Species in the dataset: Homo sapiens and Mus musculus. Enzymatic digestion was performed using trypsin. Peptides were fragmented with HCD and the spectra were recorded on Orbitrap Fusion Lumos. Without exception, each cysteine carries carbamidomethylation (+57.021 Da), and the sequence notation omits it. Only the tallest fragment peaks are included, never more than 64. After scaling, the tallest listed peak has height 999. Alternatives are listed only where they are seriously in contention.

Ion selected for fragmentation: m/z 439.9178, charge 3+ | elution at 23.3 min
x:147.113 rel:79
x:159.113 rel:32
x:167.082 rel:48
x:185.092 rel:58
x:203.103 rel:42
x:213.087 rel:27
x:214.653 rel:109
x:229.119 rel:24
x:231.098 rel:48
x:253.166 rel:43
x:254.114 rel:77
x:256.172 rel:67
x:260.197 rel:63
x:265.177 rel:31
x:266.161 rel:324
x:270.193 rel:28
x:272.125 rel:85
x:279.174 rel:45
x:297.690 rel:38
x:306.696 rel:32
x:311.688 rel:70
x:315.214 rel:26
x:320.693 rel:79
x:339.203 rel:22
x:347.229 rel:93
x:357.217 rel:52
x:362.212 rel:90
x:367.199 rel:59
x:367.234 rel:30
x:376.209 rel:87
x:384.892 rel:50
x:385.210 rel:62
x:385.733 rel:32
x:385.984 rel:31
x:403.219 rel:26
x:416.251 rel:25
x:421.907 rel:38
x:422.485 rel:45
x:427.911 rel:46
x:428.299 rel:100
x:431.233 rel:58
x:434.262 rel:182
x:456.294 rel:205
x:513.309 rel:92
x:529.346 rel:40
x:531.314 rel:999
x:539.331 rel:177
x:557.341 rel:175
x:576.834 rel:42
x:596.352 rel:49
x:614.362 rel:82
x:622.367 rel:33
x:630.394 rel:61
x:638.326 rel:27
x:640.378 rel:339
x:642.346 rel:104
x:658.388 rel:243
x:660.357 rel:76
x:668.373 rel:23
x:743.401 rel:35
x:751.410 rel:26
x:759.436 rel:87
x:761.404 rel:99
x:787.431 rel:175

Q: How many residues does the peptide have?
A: 12 amino acid residues.

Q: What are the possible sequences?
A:
1. LRSVTTEPSSLK - near certain, 99%

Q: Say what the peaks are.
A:
mz,ion
531.314,y(5)
640.378,b(6)-H2O
266.161,y(5)++
658.388,b(6)
456.294,b(4)
434.262,y(4)
539.331,b(5)-H2O
557.341,b(5)
787.431,b(7)
642.346,y(6)-H2O
428.299,a(4)
761.404,y(7)
347.229,y(3)
513.309,y(5)-H2O
759.436,a(7)
272.125,internal PSS
320.693,b(6)-H2O++
147.113,y(1)
254.114,internal PSS-H2O
660.357,y(6)
260.197,y(2)
385.210,b(7)-H2O++
630.394,a(6)
185.092,internal PS
167.082,internal PS-H2O
231.098,internal TE
279.174,b(5)++
253.166,b(2)-NH3
203.103,internal TT
529.346,a(5)
743.401,y(7)-H2O
270.193,b(2)
213.087,internal TE-H2O
416.251,y(4)-H2O

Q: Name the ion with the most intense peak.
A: m/z 531.314, ion y(5), the last 5 residues (PSSLK), charge 1+.